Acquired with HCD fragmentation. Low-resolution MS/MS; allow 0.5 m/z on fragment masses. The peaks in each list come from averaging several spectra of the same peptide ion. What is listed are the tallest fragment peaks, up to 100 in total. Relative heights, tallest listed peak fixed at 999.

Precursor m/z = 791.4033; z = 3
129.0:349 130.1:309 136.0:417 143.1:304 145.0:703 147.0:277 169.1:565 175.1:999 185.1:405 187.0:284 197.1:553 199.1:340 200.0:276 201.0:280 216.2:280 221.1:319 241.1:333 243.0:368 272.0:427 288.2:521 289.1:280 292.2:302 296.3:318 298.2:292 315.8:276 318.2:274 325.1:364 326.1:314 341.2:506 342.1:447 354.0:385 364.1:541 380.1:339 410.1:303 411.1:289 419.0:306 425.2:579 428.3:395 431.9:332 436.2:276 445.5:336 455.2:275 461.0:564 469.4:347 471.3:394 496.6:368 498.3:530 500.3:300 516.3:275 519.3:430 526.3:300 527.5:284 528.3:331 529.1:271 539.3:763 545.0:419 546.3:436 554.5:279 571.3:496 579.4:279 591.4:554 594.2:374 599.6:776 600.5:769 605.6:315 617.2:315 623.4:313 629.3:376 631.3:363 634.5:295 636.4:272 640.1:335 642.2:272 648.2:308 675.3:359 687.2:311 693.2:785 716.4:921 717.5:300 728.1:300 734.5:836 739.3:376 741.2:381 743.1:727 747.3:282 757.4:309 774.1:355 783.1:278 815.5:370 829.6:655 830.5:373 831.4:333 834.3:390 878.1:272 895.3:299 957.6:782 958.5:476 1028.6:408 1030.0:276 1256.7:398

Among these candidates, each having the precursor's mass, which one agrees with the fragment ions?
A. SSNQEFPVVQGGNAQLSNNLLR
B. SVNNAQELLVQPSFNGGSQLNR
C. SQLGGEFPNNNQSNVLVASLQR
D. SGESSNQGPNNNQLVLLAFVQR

SSNQEFPVVQGGNAQLSNNLLR, labeled A.

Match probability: 0.99
Peak annotations: a2 147.0, y1 or b2 175.1, y2 288.2, b5 546.3, y5 or y12++ 629.3, y13++ or b6 693.2, y6 716.4, y6 isotope 717.5, y15-H2O++ 783.1, y7 829.6, y7 isotope 830.5, y8 957.6, y8 isotope 958.5, y9 1028.6, y12 1256.7